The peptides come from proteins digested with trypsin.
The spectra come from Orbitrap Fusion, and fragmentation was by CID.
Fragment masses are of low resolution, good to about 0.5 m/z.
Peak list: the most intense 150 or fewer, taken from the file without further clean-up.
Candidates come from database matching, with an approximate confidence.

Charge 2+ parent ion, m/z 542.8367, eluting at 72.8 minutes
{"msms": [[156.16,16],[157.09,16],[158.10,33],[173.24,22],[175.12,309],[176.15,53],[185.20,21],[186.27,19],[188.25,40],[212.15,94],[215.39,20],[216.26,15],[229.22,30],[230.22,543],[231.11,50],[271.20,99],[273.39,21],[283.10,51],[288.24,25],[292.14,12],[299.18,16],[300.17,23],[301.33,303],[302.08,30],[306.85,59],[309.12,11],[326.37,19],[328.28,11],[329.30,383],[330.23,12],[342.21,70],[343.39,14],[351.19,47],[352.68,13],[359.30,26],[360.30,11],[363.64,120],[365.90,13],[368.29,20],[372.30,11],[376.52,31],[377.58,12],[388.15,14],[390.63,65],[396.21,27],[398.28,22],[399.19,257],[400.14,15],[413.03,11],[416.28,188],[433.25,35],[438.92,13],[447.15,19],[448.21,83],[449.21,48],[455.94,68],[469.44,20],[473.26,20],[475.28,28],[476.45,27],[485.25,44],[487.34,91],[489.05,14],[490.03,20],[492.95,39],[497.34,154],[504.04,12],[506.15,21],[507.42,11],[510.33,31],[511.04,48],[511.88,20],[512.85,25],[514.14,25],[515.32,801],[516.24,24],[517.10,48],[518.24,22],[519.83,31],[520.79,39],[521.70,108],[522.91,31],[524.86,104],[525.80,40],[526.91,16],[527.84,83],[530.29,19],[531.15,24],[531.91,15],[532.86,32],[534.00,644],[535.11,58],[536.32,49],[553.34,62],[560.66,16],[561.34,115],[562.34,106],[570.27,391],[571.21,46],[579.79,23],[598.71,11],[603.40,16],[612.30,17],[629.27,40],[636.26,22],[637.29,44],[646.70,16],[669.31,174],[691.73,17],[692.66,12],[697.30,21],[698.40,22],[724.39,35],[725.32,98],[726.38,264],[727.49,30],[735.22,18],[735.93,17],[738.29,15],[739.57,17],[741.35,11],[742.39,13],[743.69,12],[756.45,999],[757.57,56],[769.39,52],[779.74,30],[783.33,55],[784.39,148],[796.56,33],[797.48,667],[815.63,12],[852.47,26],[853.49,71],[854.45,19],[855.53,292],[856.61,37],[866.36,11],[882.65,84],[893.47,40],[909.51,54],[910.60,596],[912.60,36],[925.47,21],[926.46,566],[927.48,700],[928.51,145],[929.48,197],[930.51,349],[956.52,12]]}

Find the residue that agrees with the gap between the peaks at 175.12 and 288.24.
The separation is 113.12, consistent with leucine or isoleucine (L/I) at residue mass 113.08.

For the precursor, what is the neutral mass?
Take the m/z, subtract 1.00728, multiply what remains by 2, and you get 1083.659 Da.

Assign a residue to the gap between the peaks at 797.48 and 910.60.
Gap of 113.12 observed, consistent with residue mass 113.08 for leucine or isoleucine (L/I).

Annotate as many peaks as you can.
175.12 -> y1, 288.24 -> y2, 359.30 -> y3, 570.27 -> y5, 669.31 -> y6, 756.45 -> y7, 329.30 -> b1, 416.28 -> b2, 515.32 -> b3, 726.38 -> b5, 797.48 -> b6, 910.60 -> b7, 158.10 -> y1-17, 271.20 -> y2-17, 342.21 -> y3-17, 553.34 -> y5-17, 398.28 -> b2-18, 497.34 -> b3-18, 301.33 -> a1, 487.34 -> a3, 534.00 -> prec-18^2+, 516.24 -> b3 M+1, 571.21 -> y5 M+1, 727.49 -> b5 M+1, 757.57 -> y7 M+1

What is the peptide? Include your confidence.
(+229.16)-VSVPNAIR (0.99)

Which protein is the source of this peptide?
Alpha-soluble NSF attachment protein (PAPYR_4886, A0ABQ8UKZ0), residues 83 to 90.